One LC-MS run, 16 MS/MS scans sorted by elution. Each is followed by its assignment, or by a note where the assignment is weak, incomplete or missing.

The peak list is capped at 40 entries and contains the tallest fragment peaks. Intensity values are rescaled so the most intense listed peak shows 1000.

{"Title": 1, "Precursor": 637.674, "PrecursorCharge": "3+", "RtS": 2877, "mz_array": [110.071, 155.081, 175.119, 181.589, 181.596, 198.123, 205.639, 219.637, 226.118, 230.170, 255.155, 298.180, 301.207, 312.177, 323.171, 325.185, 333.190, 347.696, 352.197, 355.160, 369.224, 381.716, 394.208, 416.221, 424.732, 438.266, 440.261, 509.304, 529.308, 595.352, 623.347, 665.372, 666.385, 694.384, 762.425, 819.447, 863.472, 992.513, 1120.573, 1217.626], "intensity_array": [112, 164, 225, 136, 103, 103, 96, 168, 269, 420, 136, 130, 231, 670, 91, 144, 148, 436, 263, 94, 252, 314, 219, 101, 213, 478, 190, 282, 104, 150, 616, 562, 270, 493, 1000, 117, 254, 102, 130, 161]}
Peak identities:
175.119  y1
369.224  y3
440.261  y4
665.372  y6
333.190  y6^2
762.425  y7
381.716  y7^2
863.472  y8
992.513  y9
1120.573  y11
1217.626  y12
301.207  b1
438.266  b2
219.637  b2^2
509.304  b3
255.155  b3^2
623.347  b4
312.177  b4^2
694.384  b5
347.696  b5^2
424.732  b7^2
352.197  y3-NH3
416.221  b7-NH3^2
595.352  a4
666.385  a5
155.081  internal PG
198.123  internal PQ-CO
226.118  internal PQ
323.171  internal PPQ
355.160  internal PGAE
394.208  internal PPQA
110.071  imm(H)
230.170  cleaved tag
Best hit: (tmt)-AHANAPGAETPPQAPPR
Assignment confidence: confident
Alternative assignments: -
Chemical formula: C80[13C]4H132N25[15N]O25
Theoretical neutral mass: 1909.9961 Da
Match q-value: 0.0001

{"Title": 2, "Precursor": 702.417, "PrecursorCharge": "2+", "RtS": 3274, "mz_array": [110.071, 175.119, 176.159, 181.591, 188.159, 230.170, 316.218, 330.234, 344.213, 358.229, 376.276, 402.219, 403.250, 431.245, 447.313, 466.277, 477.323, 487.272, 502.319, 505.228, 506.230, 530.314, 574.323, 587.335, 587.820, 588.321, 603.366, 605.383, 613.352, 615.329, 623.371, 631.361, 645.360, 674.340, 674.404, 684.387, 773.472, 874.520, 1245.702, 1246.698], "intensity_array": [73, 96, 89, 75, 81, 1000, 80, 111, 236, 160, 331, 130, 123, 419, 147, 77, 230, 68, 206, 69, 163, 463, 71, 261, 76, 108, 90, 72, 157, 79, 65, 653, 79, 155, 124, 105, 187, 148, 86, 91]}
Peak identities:
376.276  y1
477.323  y2
605.383  y3
773.472  y5
874.520  y6
344.213  b1
431.245  b2
530.314  b3
631.361  b4
613.352  b4-H2O
684.387  b5-H2O
316.218  a1
403.250  a2
502.319  a3
603.366  a4
230.170  cleaved tag
Best hit: (tmt)-NSVTAPQTK(tmt)
Assignment confidence: confident
Alternative assignments: -
Chemical formula: C55[13C]8H108N14[15N]2O19
Theoretical neutral mass: 1402.8186 Da
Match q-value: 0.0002

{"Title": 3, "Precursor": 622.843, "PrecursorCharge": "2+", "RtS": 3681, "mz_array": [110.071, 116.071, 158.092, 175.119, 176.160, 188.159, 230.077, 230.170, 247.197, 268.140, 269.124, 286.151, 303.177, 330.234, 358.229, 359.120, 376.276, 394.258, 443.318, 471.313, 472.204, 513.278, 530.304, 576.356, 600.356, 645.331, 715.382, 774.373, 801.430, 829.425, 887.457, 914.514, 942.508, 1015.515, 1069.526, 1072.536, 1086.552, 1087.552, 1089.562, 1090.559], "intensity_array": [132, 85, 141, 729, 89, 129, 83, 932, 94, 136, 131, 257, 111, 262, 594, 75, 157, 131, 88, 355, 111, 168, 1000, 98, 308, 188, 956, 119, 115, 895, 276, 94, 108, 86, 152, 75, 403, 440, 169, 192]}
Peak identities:
175.119  y1
303.177  y2
530.304  y4
645.331  y5
774.373  y6
887.457  y7
358.229  b1
471.313  b2
600.356  b3
715.382  b4
829.425  b5
942.508  b6
158.092  y1-NH3
286.151  y2-NH3
513.278  y4-NH3
330.234  a1
443.318  a2
801.430  a5
914.514  a6
230.077  internal DN
359.120  internal EDN
472.204  internal LEDN
230.170  cleaved tag
Best hit: (tmt)-QLEDNIQR
Assignment confidence: confident
Alternative assignments: -
Chemical formula: C49[13C]4H90N15[15N]O18
Theoretical neutral mass: 1243.6724 Da
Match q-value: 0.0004

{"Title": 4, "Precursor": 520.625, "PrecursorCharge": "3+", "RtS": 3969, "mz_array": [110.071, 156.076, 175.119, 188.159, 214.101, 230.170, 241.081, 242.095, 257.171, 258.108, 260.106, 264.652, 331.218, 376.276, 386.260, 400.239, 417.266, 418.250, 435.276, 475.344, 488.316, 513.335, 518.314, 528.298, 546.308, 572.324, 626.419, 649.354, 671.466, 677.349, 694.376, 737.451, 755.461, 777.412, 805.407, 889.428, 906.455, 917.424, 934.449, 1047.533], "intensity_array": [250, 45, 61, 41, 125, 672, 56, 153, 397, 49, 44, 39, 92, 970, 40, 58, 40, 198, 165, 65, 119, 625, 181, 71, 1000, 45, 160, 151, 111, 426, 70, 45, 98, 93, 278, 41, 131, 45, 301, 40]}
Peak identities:
376.276  y1
513.335  y2
257.171  y2^2
626.419  y3
755.461  y4
331.218  b1
418.250  b2
546.308  b3
677.349  b4
805.407  b5
934.449  b6
1047.533  b7
737.451  y4-H2O
400.239  b2-H2O
528.298  b3-H2O
917.424  b6-NH3
518.314  a3
649.354  a4
777.412  a5
906.455  a6
258.108  internal QE
260.106  internal QM
110.071  imm(H)
230.170  cleaved tag
Best hit: (tmt)-TSQMQELHK(tmt)
Assignment confidence: confident
Alternative assignments: -
Chemical formula: C61[13C]8H116N16[15N]2O20S
Theoretical neutral mass: 1558.8543 Da
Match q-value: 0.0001

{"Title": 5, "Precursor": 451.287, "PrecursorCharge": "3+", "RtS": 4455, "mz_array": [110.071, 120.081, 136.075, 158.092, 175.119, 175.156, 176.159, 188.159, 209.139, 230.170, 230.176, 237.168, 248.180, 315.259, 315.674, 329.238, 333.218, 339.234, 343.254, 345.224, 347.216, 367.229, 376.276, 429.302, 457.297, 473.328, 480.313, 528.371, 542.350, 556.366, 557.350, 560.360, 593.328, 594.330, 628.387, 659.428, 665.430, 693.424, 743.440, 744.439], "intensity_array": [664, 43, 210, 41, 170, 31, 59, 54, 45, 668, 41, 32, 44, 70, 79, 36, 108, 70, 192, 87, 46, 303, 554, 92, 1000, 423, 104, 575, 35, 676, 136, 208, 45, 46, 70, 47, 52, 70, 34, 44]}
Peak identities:
376.276  y1
473.328  y2
237.168  y2^2
560.360  y3
659.428  y4
343.254  b1
457.297  b2
556.366  b3
693.424  b4
347.216  b4^2
542.350  y3-H2O
315.259  a1
429.302  a2
528.371  a3
665.430  a4
110.071  imm(H)
230.170  cleaved tag
Best hit: (tmt)-LNVHVSPK(tmt)
Assignment confidence: confident
Alternative assignments: -
Chemical formula: C56[13C]8H108N14[15N]2O15
Theoretical neutral mass: 1350.8389 Da
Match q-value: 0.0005

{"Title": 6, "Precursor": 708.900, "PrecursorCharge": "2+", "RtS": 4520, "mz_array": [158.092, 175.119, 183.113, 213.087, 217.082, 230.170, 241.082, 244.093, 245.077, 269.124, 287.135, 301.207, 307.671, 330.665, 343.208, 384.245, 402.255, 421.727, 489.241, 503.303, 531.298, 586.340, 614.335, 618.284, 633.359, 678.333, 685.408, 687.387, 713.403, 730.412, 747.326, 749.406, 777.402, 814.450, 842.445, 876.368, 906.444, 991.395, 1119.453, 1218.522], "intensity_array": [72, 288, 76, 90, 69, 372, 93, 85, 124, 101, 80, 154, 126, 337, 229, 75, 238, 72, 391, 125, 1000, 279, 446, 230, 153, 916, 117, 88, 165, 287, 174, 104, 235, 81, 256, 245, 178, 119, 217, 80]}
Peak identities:
633.359  y3
730.412  y4
586.340  b3
687.387  b4
230.170  cleaved tag
Best hit: (tmt)-NLETPPC(cam)K(tmt)
Assignment confidence: probable
Alternative assignments: -
Chemical formula: C56[13C]8H107N13[15N]2O18S
Theoretical neutral mass: 1415.7848 Da
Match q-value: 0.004

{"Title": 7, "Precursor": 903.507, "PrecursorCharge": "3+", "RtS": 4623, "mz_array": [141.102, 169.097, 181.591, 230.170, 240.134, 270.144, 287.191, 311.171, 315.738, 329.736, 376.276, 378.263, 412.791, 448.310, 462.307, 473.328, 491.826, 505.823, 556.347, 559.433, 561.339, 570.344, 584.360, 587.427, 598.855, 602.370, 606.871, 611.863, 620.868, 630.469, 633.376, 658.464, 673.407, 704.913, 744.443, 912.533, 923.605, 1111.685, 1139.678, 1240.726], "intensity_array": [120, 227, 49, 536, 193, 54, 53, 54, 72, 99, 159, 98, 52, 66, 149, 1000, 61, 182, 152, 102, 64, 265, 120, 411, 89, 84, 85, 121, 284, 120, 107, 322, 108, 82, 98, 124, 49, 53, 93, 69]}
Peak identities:
376.276  y1
473.328  y2
602.370  y3
673.407  y4
744.443  y5
912.533  y7
587.427  b1
658.464  b2
329.736  b2^2
378.263  b3^2
923.605  b5
462.307  b5^2
505.823  b6^2
1139.678  b7
570.344  b7^2
1240.726  b8
620.868  b8^2
704.913  b10^2
584.360  y3-H2O
561.339  b7-H2O^2
611.863  b8-H2O^2
559.433  a1
630.469  a2
1111.685  a7
141.102  internal AP-CO
169.097  internal AP
240.134  internal PAA
270.144  internal TPA
311.171  internal PAAA
230.170  cleaved tag
Best hit: (tmt)-K(tmt)APPASETPAASETPAAAEPK(tmt)
Assignment confidence: confident
Alternative assignments: -
Chemical formula: C111[13C]12H201N26[15N]3O38
Theoretical neutral mass: 2707.5001 Da
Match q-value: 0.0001
Source protein: Ribosomal L1 domain-containing protein 1 (RSL1D1, A0A0B8RSA8)
Protein positions: 405-425
Species: Sus scrofa

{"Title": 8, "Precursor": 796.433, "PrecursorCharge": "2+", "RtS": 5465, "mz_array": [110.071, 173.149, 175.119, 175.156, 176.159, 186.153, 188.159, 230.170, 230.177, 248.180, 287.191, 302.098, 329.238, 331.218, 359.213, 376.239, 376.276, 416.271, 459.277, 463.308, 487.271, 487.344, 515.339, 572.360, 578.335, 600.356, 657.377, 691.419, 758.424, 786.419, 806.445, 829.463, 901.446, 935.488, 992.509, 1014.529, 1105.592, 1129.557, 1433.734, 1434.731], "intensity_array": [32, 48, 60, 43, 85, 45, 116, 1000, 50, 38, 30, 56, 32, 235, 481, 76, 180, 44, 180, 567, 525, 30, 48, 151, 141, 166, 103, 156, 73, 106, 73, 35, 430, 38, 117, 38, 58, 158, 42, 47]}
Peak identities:
376.276  y1
463.308  y2
578.335  y3
691.419  y4
806.445  y5
935.488  y6
992.509  y7
1105.592  y8
359.213  b1
487.271  b2
600.356  b3
657.377  b4
786.419  b5
901.446  b6
1014.529  b7
1129.557  b8
331.218  a1
459.277  a2
572.360  a3
758.424  a5
302.098  internal GED
230.170  cleaved tag
Best hit: (tmt)-EQLGEDIDSK(tmt)
Assignment confidence: confident
Alternative assignments: -
Chemical formula: C62[13C]8H116N14[15N]2O25
Theoretical neutral mass: 1590.8507 Da
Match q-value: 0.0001
Source protein: Nucleolar RNA helicase 2 (DDX21, A0A8D1LWS8)
Protein positions: 660-669
Species: Sus scrofa

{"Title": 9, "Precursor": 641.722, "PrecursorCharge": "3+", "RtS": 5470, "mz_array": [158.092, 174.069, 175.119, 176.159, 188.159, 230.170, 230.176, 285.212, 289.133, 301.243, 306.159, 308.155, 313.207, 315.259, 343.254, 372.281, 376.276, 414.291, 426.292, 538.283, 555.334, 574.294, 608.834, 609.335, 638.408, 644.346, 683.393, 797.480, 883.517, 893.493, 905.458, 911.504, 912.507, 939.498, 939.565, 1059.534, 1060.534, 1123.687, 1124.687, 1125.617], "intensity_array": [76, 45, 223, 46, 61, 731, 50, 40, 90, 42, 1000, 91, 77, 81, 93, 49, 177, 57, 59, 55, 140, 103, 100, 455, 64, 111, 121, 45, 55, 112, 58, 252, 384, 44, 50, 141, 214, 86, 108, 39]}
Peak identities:
376.276  y1
893.493  y6
301.243  a1
230.170  cleaved tag
Best hit: (tmt)-VTSGVK(tmt)PASFDK(tmt)
Assignment confidence: possible
Alternative assignments: -

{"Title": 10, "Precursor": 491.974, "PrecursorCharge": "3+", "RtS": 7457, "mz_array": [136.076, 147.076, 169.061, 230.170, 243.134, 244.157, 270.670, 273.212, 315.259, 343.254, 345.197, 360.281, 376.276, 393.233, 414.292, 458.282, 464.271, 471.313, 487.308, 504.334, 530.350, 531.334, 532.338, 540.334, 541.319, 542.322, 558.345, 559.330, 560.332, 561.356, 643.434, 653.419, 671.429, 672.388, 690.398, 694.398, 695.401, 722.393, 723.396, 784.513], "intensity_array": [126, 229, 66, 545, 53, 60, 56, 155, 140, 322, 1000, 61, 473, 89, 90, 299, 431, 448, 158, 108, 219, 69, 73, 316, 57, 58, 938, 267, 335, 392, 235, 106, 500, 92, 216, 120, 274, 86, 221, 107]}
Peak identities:
376.276  y1
504.334  y2
561.356  y3
690.398  y4
343.254  b1
471.313  b2
558.345  b3
671.429  b4
784.513  b5
487.308  y2-NH3
244.157  y2-NH3^2
672.388  y4-H2O
540.334  b3-H2O
541.319  b3-NH3
653.419  b4-H2O
315.259  a1
530.350  a3
643.434  a4
243.134  internal LE
230.170  cleaved tag
Best hit: (tmt)-IQSLLEGQK(tmt)
Assignment confidence: confident
Alternative assignments: -
Chemical formula: C60[13C]8H118N14[15N]2O19
Theoretical neutral mass: 1472.8968 Da
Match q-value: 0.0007

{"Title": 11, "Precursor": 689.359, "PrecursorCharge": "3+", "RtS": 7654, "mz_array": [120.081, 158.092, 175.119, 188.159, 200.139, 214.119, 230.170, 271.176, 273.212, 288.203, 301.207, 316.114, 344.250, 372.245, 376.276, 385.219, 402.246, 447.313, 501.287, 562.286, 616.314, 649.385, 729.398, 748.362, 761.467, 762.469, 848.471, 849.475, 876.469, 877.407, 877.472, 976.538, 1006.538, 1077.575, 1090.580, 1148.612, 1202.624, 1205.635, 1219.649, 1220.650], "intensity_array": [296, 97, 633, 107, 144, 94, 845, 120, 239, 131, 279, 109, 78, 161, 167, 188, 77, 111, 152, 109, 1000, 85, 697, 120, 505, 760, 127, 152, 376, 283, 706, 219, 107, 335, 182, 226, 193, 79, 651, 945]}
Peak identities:
376.276  y1
447.313  y2
848.471  y6
562.286  b4
748.362  b5
877.407  b6
230.170  cleaved tag
Best hit: (tmt)-MSGGWELEVNGTEAK(tmt)
Assignment confidence: probable
Alternative assignments: -
Chemical formula: C84[13C]8H146N20[15N]2O29S
Theoretical neutral mass: 2065.0556 Da
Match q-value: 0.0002
Probably co-isolated: (tmt)-AAEDLFVNIR, 2+, precursor 688.89. Ions: y1 175.119, y2 288.203, b2 372.245, y3 402.246, b3 501.287, b4 616.314, b5 729.398, y6 761.467, b6 876.469

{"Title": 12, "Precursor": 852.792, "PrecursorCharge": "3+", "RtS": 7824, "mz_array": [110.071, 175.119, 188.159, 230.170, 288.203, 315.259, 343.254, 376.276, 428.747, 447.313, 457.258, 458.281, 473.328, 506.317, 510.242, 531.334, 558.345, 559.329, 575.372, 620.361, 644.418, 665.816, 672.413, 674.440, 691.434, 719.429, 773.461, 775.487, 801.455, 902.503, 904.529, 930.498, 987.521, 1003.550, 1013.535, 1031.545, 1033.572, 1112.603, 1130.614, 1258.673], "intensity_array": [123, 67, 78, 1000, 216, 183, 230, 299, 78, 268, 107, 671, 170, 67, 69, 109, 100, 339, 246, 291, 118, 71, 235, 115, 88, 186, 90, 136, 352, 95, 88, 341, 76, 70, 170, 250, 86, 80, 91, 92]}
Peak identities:
175.119  y1
288.203  y2
343.254  b1
506.317  b2
620.361  b3
719.429  b4
428.747  b5^2
457.258  b6^2
1013.535  y9-NH3
1112.603  y10-NH3
315.259  a1
691.434  a4
110.071  imm(H)
230.170  cleaved tag
Best hit: (tmt)-LYNVHGIEGQSVEVSNVVDIR
Assignment confidence: probable
Alternative assignments: -
Chemical formula: C109[13C]4H183N30[15N]O36
Theoretical neutral mass: 2555.3547 Da
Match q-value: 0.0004
Source protein: Alpha-mannosidase (MAN2A1, A0A0B8S054)
Protein positions: 851-871
Species: Sus scrofa
Probably co-isolated: (tmt)-LDTLEETVQAK(tmt), 2+, precursor 852.99. Ions: y1 376.276, y2 447.313, b2 458.281, b3 559.329, y3 575.372, b4 672.413, y4 674.440, y5 775.487, b5 801.455, y6 904.529, b6 930.498, b7 1031.545, y7 1033.572, b8 1130.614, b9 1258.673

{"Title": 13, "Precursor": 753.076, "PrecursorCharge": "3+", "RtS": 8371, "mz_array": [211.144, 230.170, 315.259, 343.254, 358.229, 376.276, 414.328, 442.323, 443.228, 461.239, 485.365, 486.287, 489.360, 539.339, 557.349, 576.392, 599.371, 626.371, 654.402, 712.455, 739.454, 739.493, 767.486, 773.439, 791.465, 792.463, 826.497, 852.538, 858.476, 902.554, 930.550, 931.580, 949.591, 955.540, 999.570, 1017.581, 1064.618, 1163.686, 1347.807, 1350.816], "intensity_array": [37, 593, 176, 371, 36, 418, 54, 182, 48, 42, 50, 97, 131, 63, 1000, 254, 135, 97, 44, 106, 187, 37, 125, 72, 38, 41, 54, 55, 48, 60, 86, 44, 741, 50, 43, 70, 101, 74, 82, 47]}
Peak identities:
376.276  y1
539.339  y2
626.371  y3
773.439  y4
358.229  b1
486.287  b2
599.371  b3
712.455  b4
826.497  b5
955.540  b6
230.170  cleaved tag
Best hit: (tmt)-QQIINEEGTELFSYK(tmt)
Assignment confidence: confident
Alternative assignments: -
Chemical formula: C96[13C]8H163N21[15N]2O32
Theoretical neutral mass: 2256.2044 Da
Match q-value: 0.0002
Probably co-isolated: (tmt)-LVDPLYSIK(tmt), 2+, precursor 753.47. Ions: b2 442.323, y2 489.360, b3 557.349, y3 576.392, b4 654.402, y4 739.454, b5 767.486, y5 852.538, b6 930.550, y6 949.591, b7 1017.581, y7 1064.618, y8 1163.686

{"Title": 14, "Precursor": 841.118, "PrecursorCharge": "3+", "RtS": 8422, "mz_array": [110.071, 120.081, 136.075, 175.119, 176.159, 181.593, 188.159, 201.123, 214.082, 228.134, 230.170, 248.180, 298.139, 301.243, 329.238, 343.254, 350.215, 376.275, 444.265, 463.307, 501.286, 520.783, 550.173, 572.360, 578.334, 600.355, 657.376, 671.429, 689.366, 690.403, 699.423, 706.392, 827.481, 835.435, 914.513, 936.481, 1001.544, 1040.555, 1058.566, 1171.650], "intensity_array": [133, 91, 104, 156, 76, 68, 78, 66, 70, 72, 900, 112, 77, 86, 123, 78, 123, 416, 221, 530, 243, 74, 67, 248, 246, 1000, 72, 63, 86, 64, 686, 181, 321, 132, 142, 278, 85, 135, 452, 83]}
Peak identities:
376.275  y1
463.307  y2
578.334  y3
706.392  y4
835.435  y5
936.481  y6
329.238  b1
444.265  b2
501.286  b3
600.355  b4
699.423  b5
827.481  b6
914.513  b7
1001.544  b8
1058.566  b9
1171.650  b10
689.366  y4-NH3
1040.555  b9-H2O
301.243  a1
572.360  a4
671.429  a5
201.123  internal VT
228.134  internal VQ
230.170  cleaved tag
Best hit: (tmt)-VDGVVQSSGILDSVTEQDSK(tmt)
Assignment confidence: confident
Alternative assignments: -
Chemical formula: C101[13C]8H183N25[15N]2O40
Theoretical neutral mass: 2520.3325 Da
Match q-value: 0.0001

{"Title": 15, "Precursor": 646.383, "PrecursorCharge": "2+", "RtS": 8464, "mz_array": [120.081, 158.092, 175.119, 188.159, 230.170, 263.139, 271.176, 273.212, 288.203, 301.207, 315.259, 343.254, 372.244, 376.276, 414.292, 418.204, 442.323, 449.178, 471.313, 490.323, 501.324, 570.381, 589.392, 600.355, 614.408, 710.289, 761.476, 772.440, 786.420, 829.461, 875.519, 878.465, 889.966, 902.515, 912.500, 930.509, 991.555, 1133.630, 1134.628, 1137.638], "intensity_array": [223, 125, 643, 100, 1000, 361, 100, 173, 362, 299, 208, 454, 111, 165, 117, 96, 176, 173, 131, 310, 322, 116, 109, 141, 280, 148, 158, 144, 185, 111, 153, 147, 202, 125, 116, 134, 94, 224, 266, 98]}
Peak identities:
175.119  y1
288.203  y2
878.465  y7
991.555  y8
301.207  b1
414.292  b2
501.324  b3
614.408  b4
761.476  b5
875.519  b6
158.092  y1-NH3
271.176  y2-NH3
273.212  a1
120.081  imm(F)
230.170  cleaved tag
Best hit: (tmt)-ALSIFNELR
Assignment confidence: confident
Alternative assignments: -
Chemical formula: C56[13C]4H99N14[15N]O16
Theoretical neutral mass: 1290.7499 Da
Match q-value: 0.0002

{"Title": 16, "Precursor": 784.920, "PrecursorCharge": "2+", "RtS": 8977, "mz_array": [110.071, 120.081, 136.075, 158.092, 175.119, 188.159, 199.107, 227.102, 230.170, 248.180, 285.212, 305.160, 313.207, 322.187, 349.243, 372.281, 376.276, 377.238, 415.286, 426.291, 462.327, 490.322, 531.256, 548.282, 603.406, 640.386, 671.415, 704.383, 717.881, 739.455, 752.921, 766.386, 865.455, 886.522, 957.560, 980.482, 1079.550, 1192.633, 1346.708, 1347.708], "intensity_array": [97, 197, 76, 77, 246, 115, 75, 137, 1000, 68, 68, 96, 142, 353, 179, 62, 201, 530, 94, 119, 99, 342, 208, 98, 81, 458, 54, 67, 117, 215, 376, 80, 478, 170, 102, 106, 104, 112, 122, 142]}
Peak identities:
175.119  y1
322.187  y2
548.282  y4
766.386  y6
865.455  y7
980.482  y8
1079.550  y9
1192.633  y10
704.383  b4
158.092  y1-NH3
305.160  y2-NH3
531.256  y4-NH3
426.291  b2-CH4SO
640.386  b4-CH4SO
739.455  b5-CH4SO
886.522  b6-CH4SO
957.560  b7-CH4SO
752.921  precursor-CH4SO^2
120.081  imm(F)
230.170  cleaved tag
Best hit: (tmt)-M(ox)LVDVFAPEFR
Assignment confidence: confident
Alternative assignments: -
Chemical formula: C70[13C]4H114N15[15N]O19S
Theoretical neutral mass: 1567.8271 Da
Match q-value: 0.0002

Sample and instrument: The sample derives from Sus scrofa domesticus. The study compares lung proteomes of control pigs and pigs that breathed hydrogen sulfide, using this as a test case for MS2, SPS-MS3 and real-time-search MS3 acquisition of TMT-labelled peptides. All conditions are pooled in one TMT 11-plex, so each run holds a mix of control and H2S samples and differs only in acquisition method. Experimental condition: material: lung tissue; tmt mix: control and hydrogen sulfide inhalation lung samples; fraction: fraction 4. Protein cleavage by trypsin. Peptides were fragmented with HCD and the spectra were recorded on Orbitrap Fusion Lumos.